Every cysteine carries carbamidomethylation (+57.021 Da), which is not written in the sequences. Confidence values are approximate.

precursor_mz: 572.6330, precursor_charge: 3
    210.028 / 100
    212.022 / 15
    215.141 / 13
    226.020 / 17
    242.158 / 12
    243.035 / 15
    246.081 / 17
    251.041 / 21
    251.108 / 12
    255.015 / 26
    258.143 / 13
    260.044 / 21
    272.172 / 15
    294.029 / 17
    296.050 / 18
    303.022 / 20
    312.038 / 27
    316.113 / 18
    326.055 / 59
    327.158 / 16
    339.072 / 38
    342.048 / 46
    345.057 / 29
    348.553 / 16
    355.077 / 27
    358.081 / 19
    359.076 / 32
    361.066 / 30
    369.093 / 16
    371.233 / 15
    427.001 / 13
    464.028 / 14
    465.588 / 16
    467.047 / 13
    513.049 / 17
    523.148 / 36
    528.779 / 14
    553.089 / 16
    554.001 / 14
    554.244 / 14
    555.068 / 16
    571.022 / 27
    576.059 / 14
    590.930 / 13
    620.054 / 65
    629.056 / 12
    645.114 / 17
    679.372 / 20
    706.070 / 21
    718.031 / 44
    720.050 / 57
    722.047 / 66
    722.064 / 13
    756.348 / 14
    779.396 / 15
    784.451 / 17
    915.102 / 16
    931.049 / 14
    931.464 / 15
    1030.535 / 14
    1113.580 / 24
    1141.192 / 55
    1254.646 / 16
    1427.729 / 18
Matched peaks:
272.172: y(2)
371.233: y(3)
784.451: y(6)
528.779: y(9)^2
1113.580: y(10)
1427.729: y(13)
931.464: b(10)
756.348: b(8)-NH3
Candidates, best first: {"SSLNSLGNSAYLHVPR selected as M+1": 0.40}

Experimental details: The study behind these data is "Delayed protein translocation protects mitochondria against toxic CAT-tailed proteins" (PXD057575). Sample species: Saccharomyces cerevisiae. Experimental condition: material: cells; treatment: GFP-Trap pull-down of NS-mtGFP; medium: SLac-Ura with 0.5% galactose; time: 20 h growth; extract: on-bead tryptic digest. The digesting enzyme was trypsin. The instrument was impact II. Fragment m/z values are singly charged equivalents where a charge could be assigned, and as recorded otherwise.